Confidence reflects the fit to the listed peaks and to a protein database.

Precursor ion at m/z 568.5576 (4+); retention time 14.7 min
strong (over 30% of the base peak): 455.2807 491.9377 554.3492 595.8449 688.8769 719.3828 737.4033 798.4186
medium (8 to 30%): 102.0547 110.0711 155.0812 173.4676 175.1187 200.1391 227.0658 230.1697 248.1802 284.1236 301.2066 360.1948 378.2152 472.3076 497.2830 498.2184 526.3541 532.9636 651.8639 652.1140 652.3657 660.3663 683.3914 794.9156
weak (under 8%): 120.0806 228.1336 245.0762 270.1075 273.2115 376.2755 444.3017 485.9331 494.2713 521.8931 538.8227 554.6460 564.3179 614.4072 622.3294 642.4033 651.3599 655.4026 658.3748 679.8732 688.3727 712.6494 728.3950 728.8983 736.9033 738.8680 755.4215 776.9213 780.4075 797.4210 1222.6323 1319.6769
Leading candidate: (tmt)-APGVEDPGEGGK(tmt)PGAVYGR (prob. 0.99)
Calculated monoisotopic mass: 2270.2061 Da
Precursor mass error: -2.1 ppm
Explained intensity: 78%
Cleavages seen: 13 of 18
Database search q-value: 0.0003
Protein's organism: Chaetomium thermophilum
Neutral mass: 2270.201 Da
Stretches of unproven order: P2-G3, G14-A15, V16-G18
Interpreted peaks: 737.40 y13++; 798.42 b6+; 688.88 y12++; 595.84 y10++; 554.35 b4+; 719.38 y7+; 455.28 b3+; 491.94 y13+++; 660.37 y11++; 301.21 b1+; 230.17 intact tag; 683.39 b5+; 526.35 a4+; 155.08 internal PG; 472.31 internal GGK(tmt); 227.07 internal ED-H2O; 284.12 internal PGE; 498.22 internal PGVED; 175.12 y1+; 360.19 y7++; 794.92 y14++; 102.05 Imm-E; 622.33 y6+; 245.08 internal ED; 755.42 internal PGEGGK(tmt); 651.36 y11-H2O++; 273.21 a1+; 494.27 y4+; 538.82 y8++; 679.87 y12-H2O++; 776.92 b12++; 728.90 y13-H2O++ isotope; 780.41 b6-H2O+; 270.11 internal DPG; 728.40 y13-H2O++; 228.13 internal GAV

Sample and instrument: The sample originates from Thermochaetoides thermophila. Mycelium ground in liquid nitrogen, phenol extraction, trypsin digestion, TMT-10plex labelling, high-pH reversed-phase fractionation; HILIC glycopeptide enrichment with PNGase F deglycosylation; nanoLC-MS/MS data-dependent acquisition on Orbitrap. Experimental condition: strain: CGMCC 3.17990; material: mycelium; medium: CCM medium; time: 3 days growth; temperature: 30, 50 and 55 °C mixed in one TMT set; fraction: 13. Digestion protease: trypsin. MS/MS on Q Exactive Plus, fragmentation by HCD.